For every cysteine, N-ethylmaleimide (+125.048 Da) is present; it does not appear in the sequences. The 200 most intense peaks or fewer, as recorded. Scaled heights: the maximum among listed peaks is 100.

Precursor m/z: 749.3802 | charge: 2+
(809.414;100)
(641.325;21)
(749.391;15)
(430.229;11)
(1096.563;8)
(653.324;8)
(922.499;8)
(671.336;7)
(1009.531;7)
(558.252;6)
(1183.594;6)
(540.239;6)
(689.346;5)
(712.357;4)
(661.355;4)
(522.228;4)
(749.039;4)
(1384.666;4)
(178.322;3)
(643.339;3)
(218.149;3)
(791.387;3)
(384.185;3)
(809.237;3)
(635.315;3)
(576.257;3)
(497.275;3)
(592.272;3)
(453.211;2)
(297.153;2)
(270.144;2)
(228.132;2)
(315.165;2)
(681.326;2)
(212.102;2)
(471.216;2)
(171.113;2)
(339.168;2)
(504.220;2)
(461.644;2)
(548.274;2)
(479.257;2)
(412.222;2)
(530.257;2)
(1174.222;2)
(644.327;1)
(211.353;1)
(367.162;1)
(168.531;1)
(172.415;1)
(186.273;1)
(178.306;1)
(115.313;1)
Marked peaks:
y2	218.149
y4	430.229
y6	641.325
y7	712.357
y8	809.414
y9	922.499
y10	1009.531
y11	1096.563
y12	1183.594
y15	1384.666
b2	171.113
b3	228.132
b4	315.165
b7	576.257
b8	689.346
y4-H2O	412.222
b4-H2O	297.153
b5-H2O	384.185
b6-H2O	471.216
b7-H2O	558.252
b8-H2O	671.336
a8	661.355
internal-PN	212.102
internal-PAPNPD	592.272
Call: IGGSSSSIPAPNPDAK (prob. 99%)
PTMs: none | Mass error: -0.8 ppm | Share of listed intensity explained: 72% | Backbone bonds with an ion: 12 of 15 | Stretches of unproven order: P11-N12, P13-D14, A15-K16

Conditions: Organisms in this study: Yarrowia lipolytica and Rhodotorula toruloides. Recorded for this sample: strain: IFO0880; material: cells; method: label-free data-dependent acquisition, Orbitrap Fusion Lumos. The proteins had been digested by trypsin. The method of fragmentation was HCD.